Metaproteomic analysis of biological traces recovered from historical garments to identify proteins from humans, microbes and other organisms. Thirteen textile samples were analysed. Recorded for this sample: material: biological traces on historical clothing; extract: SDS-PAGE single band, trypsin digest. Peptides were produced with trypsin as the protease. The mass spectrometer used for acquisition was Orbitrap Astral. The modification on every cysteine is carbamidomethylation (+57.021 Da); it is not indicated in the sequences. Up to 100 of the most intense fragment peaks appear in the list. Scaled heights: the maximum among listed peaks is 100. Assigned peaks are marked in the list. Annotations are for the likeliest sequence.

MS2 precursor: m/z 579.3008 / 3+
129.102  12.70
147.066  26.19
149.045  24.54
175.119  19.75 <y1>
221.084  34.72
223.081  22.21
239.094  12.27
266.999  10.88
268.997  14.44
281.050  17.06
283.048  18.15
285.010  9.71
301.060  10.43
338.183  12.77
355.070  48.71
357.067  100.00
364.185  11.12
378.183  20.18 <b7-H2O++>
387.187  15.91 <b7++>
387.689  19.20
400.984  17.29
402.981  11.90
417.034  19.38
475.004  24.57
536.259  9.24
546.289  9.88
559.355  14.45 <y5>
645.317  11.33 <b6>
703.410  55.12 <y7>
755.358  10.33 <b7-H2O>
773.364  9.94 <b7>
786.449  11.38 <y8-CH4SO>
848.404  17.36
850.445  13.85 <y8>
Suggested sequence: EAAHHVQLM[Oxidation]GSGTILR
Confidence in the match: 0.90
Calculated mass: 1734.8835 Da
Share of listed intensity explained: 26%
Bond coverage: 6 of 15
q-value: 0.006
Precursor neutral mass: 1734.881 Da